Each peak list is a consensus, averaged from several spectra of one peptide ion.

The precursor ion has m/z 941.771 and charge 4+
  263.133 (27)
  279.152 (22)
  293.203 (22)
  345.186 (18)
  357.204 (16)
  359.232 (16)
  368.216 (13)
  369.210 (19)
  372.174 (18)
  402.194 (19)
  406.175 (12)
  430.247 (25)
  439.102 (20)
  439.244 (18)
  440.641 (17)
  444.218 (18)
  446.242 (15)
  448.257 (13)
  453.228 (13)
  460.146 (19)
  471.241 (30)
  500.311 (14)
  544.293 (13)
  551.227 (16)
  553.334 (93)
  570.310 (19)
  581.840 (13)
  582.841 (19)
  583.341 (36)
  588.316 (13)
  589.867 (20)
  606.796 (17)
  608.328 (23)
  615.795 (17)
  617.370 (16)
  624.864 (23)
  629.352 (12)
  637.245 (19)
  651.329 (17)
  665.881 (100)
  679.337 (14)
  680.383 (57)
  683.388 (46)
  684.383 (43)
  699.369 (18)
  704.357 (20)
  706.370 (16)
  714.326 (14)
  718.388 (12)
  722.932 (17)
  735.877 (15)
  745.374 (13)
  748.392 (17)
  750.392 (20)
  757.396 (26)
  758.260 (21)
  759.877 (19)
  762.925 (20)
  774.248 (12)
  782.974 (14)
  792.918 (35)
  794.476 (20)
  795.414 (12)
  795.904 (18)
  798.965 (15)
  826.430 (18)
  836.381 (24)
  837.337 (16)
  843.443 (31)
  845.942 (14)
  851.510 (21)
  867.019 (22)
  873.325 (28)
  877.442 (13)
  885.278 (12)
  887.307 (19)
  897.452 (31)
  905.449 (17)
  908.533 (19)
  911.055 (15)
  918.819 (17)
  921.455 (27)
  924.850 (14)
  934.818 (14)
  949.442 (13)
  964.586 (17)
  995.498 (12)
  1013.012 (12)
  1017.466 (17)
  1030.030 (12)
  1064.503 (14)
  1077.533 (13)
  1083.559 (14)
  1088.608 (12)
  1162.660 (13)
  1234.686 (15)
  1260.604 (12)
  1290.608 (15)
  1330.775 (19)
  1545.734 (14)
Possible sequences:
1. EIEVVISDVVM(+15.99)AIVADVM(+15.99)LVYLPAPTIGLQPPLAR: 90%
Mods: oxidation on M11 and oxidation on M18
Formula: C172H287N39O50S2
Cleavages seen: 13 of 34
Peak assignments:
y3 359.232
int PTIG 369.210
b3 372.174
y4-NH3 439.244
b4-H2O 453.228
b4 471.241
y5 553.334
b5 570.310
y11++ 581.840
y12++ 617.370
y13++ 665.881
b6 683.388
y7 794.476
y15-NH3++ 795.414
y15-NH3++ isotope 795.904
y8 851.510
y9 964.586
b10 1083.559
y11 1162.660
y13 1330.775

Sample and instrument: The sample analysed here came from Zea mays. Note that fragmentation was by CID.